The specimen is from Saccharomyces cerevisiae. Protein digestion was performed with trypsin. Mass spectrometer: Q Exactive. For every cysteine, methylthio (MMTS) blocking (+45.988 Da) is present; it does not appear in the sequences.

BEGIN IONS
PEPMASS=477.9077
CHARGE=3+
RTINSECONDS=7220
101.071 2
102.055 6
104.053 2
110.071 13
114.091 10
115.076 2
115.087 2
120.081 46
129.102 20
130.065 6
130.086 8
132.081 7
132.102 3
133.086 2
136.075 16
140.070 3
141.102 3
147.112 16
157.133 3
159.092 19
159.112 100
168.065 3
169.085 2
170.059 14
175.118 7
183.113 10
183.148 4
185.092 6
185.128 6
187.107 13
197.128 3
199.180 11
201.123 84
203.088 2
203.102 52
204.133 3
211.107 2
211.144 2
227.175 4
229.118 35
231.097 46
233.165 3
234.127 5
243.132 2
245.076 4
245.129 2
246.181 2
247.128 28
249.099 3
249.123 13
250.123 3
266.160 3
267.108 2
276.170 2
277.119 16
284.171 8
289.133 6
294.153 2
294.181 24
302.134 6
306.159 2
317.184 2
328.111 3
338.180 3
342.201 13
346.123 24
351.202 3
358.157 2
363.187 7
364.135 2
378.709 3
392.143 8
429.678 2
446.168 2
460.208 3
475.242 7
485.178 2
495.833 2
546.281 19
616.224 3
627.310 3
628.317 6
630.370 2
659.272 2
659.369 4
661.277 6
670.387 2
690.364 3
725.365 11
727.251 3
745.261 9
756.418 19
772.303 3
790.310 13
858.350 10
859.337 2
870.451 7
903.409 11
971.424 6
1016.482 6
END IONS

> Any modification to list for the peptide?
None to report.

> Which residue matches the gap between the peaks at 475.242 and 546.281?
They sit 71.039 apart, and that matches alanine (A) (residue mass 71.037).

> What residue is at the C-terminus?
R, that is, arginine.

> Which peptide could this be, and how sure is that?
* WFEVNPLAHYR 90%

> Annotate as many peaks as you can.
120.081: imm(F) | 756.418: y6 | 546.281: y4 | 159.092: imm(W) | 136.075: imm(Y) | 110.071: imm(H) | 175.118: y1 | 870.451: y7 | 475.242: y3 | 102.055: imm(E) | 659.369: y5 | 378.709: y6²⁺ | 338.180: y2 | 659.272: b5-NH3 | 306.159: a2

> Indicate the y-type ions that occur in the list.
y1, y2, y3, y4, y5, y6 and y7.

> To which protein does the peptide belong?
Origin recognition complex subunit 1 (ORC1, P54784), residues 93 to 103.

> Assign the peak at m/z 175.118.
m/z 175.118 is identified as y1, representing the last residue (R), charge 1+.